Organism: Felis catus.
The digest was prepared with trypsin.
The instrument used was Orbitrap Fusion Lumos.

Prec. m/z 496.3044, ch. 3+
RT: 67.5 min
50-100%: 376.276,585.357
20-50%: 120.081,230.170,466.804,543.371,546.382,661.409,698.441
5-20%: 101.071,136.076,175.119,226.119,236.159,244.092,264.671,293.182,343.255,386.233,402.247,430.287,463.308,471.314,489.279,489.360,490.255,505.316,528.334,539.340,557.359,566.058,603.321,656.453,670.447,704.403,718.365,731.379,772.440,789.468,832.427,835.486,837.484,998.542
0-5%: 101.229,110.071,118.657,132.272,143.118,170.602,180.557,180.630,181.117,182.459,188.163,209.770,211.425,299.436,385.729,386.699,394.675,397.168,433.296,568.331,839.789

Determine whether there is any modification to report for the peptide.
Yes. Modification list: a TMT 6/10/11-plex tag on the N-terminus and a TMT 6/10/11-plex tag on K10.

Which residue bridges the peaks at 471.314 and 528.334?
The gap comes to 57.020. The residue that fits is glycine (G), residue mass 57.021.

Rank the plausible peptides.
[TMT6plex]-IQGGLQDGLK[TMT6plex]
Certainty: 99%

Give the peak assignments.
585.357 = b4 | 376.276 = y1 | 546.382 = y3 | 661.409 = y4 | 230.170 = whole tag | 698.441 = b5 | 489.360 = y2 | 670.447 = a5 | 528.334 = b3 | 998.542 = b8 | 343.255 = b1 | 772.440 = y5-NH3 | 557.359 = a4 | 386.233 = y5-H2O++ | 471.314 = b2 | 101.071 = imm. Q | 789.468 = y5 | 244.092 = int(QD) | 568.331 = b4-NH3

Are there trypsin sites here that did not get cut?
No missed cleavages.

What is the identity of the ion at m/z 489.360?
m/z: 489.360 | Ion: y2 | Description: the last 2 residues (LK), charge 1+